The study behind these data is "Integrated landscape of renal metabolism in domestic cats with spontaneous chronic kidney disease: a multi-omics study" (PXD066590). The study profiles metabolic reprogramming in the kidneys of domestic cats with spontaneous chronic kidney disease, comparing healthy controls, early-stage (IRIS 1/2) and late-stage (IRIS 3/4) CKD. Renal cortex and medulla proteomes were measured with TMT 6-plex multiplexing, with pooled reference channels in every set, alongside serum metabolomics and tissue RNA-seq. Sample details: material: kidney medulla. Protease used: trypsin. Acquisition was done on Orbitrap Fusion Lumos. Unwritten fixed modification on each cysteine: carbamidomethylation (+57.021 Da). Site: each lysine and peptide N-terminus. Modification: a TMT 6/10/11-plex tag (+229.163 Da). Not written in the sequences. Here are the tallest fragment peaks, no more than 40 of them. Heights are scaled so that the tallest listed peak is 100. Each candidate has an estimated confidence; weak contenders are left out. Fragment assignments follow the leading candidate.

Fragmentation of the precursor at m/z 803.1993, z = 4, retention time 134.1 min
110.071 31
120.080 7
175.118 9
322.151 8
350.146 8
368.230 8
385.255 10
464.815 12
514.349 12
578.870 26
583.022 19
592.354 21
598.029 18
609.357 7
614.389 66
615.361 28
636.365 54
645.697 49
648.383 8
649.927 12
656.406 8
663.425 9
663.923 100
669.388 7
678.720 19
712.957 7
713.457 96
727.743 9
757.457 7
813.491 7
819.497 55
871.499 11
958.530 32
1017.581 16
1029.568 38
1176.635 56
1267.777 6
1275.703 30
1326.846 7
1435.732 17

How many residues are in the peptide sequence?
Number of residues: 25.

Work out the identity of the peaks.
175.118: y(1) +R, 385.255: y(3) +PI, 656.406: y(6) +SAL, 757.457: y(7) +T, 871.499: y(8) +N, 958.530: y(9) +S, 1029.568: y(10) +A, 1176.635: y(11) +F, 1275.703: y(12) +V, 1435.732: y(13) +C, 464.815: b(4)++, 514.349: b(5)++ +V, 578.870: b(6)++ +E, 614.389: b(7)++ +A, 1326.846: b(8) +V, 663.923: b(8)++, 713.457: b(9)++ +V, 819.497: b(11)++ +PD, 592.354: b(12)+++ +H, 645.697: b(13)+++ +C, 1017.581: b(14)++ +V, 678.720: b(14)+++, 727.743: b(15)+++ +F, 368.230: y(3)-NH3, 350.146: int(PDH), 110.071: imm H, 120.080: imm F

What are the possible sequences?
VLKEVEAVVPDHCVFASNTSALPIR, near certain

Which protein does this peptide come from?
enoyl-CoA hydratase (HADHA, A0ABI7XMS2), residues 458 to 482.

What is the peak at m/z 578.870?
mz=578.870; ion=b(6)++; description=the first 6 residues (VLKEVE), charge 2+